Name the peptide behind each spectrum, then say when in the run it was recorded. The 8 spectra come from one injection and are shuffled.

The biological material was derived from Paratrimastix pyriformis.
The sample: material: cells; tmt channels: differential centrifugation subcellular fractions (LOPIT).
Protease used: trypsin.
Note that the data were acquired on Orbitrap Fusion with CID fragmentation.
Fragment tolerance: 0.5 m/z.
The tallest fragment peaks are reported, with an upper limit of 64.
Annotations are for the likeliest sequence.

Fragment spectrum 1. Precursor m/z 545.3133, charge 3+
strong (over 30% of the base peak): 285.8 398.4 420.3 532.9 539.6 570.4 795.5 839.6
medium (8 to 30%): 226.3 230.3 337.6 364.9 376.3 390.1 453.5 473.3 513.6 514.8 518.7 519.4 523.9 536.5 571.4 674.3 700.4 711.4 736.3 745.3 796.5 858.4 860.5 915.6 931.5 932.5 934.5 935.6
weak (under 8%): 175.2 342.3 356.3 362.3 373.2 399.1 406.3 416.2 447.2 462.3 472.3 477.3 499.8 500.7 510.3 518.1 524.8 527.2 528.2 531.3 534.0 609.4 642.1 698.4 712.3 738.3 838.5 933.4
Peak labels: y3++ 285.8; b4++ 356.3; y1+ 376.3; y5++ 398.4; b5++ 420.3; y6++ 462.3; y2+ 473.3; b7-H2O++ 523.9; b7++ 532.9; precursor-H2O+++ 539.6; y3+ 570.4; y3+ M+1 571.4; y4+ 698.4; b4+ 711.4; b4+ M+1 712.3; y5+ 795.5; y5+ M+1 796.5
Peptide call: (+229.16)-LAC(+57.02)HQPQPPK(+229.16)
Posterior probability: 0.99
Close rivals: none close
tR = 52.0 min

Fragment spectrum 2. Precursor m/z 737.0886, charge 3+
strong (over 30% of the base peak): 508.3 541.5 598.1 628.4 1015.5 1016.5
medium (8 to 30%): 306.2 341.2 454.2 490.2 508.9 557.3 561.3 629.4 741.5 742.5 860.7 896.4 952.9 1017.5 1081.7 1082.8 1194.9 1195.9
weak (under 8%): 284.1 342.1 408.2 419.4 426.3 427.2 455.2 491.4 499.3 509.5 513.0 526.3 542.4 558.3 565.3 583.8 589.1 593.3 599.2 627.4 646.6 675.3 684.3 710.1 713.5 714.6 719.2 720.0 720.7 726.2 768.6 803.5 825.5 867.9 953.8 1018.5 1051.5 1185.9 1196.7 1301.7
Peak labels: y2+ 306.2; b2-H2O+ 426.3; b2-H2O+ M+1 427.2; y4+ 490.2; y4+ M+1 491.4; y9++ 508.3; b9++ 541.5; b3+ 557.3; b3+ M+1 558.3; y5+ 561.3; y11++ 593.3; b10++ 598.1; b4+ 628.4; b4+ M+1 629.4; b11++ 646.6; a5+ 713.5; b5+ 741.5; b13++ 768.6; y7+ 803.5; b15++ 860.7; b16++ 896.4; b17++ 952.9; y9+ 1015.5; y9+ M+1 1016.5; b9+ 1081.7
Peptide call: (+229.16)-TLLALPADGLPDELAAIMR
Posterior probability: 0.99
Close rivals: none close
tR = 175.2 min

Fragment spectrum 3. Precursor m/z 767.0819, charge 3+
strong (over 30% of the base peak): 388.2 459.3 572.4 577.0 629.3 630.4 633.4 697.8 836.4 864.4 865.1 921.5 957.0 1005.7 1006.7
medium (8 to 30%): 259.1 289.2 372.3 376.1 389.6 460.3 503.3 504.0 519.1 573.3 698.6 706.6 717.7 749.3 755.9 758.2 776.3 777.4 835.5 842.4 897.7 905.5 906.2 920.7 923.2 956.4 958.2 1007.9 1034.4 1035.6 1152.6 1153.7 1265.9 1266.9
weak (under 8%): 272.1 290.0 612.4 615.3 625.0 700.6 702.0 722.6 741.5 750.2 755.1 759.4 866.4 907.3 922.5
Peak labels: y2-NH3+ 272.1; y2+ 289.2; a2+ 372.3; y3+ 388.2; y4+ 459.3; y4+ M+1 460.3; y5+ 572.4; y5+ M+1 573.3; y6-NH3+ 612.4; b4+ 615.3; y6+ 629.3; y6+ M+1 630.4; b9++ 633.4; b10++ 697.8; a5+ 700.6; y7+ 776.3; y7+ M+1 777.4; b12++ 836.4; b6+ 842.4; b13++ 864.4; y8+ 905.5; b15++ 956.4; b7+ 1005.7; y9+ 1034.4; b8+ 1152.6; b9+ 1265.9; b9+ M+1 1266.9
Peptide call: (+229.16)-LGTNINYFLEEFGIAVNR
Posterior probability: 0.99
Close rivals: none close
tR = 176.9 min

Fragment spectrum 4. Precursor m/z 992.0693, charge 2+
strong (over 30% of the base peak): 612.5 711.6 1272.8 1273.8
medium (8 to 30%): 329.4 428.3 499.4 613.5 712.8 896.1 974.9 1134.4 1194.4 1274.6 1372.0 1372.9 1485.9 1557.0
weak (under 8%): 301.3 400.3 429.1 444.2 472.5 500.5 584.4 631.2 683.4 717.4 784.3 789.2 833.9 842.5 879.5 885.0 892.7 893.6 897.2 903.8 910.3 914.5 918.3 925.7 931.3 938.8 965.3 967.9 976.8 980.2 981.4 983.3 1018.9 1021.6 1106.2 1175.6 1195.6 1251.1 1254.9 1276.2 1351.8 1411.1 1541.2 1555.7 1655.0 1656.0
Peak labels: a1+ 301.3; b1+ 329.4; b2+ 428.3; b3+ 499.4; b3+ M+1 500.5; b4+ 612.5; b4+ M+1 613.5; b5+ 711.6; b5+ M+1 712.8; precursor-H2O++ 983.3; y10+ 1175.6; y11+ 1272.8; y12+ 1372.0; y15+ 1655.0; y15+ M+1 1656.0
Peptide call: (+229.16)-VVAIVPPC(+57.02)VVFEAPTR
Posterior probability: 0.99
Close rivals: none close
tR = 142.0 min

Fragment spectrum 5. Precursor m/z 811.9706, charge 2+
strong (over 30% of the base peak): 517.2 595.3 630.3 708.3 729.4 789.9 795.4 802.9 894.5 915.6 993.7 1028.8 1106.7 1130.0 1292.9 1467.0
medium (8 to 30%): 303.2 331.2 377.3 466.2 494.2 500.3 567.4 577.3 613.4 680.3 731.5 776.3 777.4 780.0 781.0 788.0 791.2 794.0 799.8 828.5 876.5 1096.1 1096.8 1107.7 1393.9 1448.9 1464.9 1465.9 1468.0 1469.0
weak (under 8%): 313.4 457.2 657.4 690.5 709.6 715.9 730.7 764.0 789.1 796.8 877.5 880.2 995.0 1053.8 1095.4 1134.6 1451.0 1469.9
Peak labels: a1+ 303.2; b1+ 331.2; a2+ 466.2; b2+ 494.2; y5-NH3+ 500.3; y5+ 517.2; a3+ 567.4; b3-H2O+ 577.3; b3+ 595.3; y6-NH3+ 613.4; y6+ 630.3; a4+ 680.3; b4-H2O+ 690.5; b4+ 708.3; y7+ 729.4; b5-H2O+ 777.4; b5+ 795.4; precursor-H2O++ 802.9; y8+ 828.5; b6-H2O+ 876.5; b6-H2O+ M+1 877.5; b6+ 894.5; y9+ 915.6; b7+ 993.7; y10+ 1028.8; b8+ 1106.7; b8+ M+1 1107.7; y11+ 1130.0; y12+ 1292.9; b12+ 1448.9
Peptide call: (+229.16)-TYTLSVVLPTGSR
Posterior probability: 0.99
Close rivals: none close
tR = 112.9 min

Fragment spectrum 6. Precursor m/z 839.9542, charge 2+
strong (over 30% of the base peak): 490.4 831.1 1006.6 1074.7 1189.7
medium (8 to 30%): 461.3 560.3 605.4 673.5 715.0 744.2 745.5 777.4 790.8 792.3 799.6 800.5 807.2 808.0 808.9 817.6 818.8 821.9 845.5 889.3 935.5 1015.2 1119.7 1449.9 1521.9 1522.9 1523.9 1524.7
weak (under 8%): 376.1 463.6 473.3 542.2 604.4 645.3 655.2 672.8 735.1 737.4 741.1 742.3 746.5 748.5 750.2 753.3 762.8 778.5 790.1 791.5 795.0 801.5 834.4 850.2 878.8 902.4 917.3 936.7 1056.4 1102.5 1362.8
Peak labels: b3+ 461.3; y2-NH3+ 473.3; y2+ 490.4; b4+ 560.3; y3+ 605.4; b5+ 673.5; y5+ 777.4; y5+ M+1 778.5; a7+ 817.6; precursor-H2O++ 831.1; y6+ 834.4; b7+ 845.5; b8+ 902.4; y7+ 935.5; y8+ 1006.6; b10+ 1074.7; y9-NH3+ 1102.5; y9+ 1119.7; b11+ 1189.7; y12+ 1362.8
Peptide call: (+229.16)-SGSVLATGGDDNK(+229.16)
Posterior probability: 0.99
Close rivals: none close
tR = 66.0 min

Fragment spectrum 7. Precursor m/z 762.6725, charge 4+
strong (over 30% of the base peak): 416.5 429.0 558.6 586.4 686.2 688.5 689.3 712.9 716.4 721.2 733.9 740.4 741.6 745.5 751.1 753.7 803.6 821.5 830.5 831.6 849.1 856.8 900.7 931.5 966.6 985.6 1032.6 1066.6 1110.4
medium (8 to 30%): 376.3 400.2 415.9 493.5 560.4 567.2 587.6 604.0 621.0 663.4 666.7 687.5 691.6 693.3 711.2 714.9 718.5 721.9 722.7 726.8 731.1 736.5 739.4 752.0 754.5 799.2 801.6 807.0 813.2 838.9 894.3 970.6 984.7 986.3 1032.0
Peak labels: y1+ 376.3; b2+ 400.2; y5++ 415.9; y3+ 586.4; y3+ M+1 587.6; b13++ or y12++ 721.9; y13++ or b14++ 803.6; y5+ 830.5; y5+ M+1 831.6; b15++ or y14++ 838.9; b17++ 931.5; b18++ 966.6; y7-H2O+ 970.6; b8+ 985.6; y18++ 1032.0
Peptide call: (+229.16)-VASAQLGEPGTMAYALAAQASPFPLK(+229.16)
Posterior probability: 0.99
Close rivals: none close
tR = 157.0 min

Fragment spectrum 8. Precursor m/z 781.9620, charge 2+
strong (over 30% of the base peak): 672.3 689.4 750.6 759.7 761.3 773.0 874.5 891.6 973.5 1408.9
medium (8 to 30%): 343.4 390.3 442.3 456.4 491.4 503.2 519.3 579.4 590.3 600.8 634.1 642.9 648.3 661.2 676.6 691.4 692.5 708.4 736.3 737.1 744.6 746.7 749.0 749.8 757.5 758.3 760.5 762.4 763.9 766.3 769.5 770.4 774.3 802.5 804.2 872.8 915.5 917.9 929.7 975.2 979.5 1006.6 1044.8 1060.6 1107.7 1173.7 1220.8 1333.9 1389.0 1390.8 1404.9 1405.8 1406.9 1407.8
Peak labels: b1+ 343.4; b2+ 456.4; b4+ 672.3; y5+ 691.4; y5+ M+1 692.5; b5+ 759.7; precursor-H2O++ 773.0; y7-NH3+ 874.5; y7+ 891.6; b7+ 929.7; y8+ 1006.6; y9+ 1107.7; y10+ 1220.8
Peptide call: (+229.16)-LLTDSLGGNSK(+229.16)
Posterior probability: 0.99
Close rivals: none close
tR = 97.0 min